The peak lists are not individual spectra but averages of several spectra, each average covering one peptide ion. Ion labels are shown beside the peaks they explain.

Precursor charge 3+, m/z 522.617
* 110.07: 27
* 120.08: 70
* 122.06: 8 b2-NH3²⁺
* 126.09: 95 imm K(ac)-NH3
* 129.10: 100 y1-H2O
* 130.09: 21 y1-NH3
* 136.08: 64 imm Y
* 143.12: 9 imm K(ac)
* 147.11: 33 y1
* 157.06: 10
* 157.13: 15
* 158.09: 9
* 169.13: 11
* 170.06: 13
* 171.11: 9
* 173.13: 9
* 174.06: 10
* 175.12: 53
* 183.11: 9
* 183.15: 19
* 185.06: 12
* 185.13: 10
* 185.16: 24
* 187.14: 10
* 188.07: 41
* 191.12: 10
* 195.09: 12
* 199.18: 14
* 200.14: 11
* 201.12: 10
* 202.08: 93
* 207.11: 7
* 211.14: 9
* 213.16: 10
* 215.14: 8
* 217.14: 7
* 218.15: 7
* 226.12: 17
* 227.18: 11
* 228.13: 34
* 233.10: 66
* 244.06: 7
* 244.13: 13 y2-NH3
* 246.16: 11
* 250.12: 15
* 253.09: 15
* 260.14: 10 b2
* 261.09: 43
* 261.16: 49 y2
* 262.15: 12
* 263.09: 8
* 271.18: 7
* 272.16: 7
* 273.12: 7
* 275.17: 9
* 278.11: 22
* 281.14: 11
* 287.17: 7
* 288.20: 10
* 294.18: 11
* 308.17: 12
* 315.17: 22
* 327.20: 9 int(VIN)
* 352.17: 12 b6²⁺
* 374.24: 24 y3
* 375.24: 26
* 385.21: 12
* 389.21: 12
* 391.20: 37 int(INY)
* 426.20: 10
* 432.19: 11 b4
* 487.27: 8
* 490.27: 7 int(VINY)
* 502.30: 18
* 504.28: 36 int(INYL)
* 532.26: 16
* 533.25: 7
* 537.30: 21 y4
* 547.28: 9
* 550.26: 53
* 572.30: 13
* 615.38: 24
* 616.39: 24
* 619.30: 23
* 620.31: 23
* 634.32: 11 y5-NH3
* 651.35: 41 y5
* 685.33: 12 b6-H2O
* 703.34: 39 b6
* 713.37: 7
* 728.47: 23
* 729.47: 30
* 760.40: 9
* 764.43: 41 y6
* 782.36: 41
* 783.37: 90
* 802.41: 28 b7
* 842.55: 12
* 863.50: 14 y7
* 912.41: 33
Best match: MKGDTK[+42.0106]VINYLNK - about even, 55%; else [+42.0106]-MKGDTKVINYLNK - about even, 45%
From protein: Bacterioferritin (bfr, P0ABD3)
Position in protein: 1-13
Taxon: Escherichia coli

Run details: Material from Escherichia coli was analysed. Peptides were fragmented with HCD.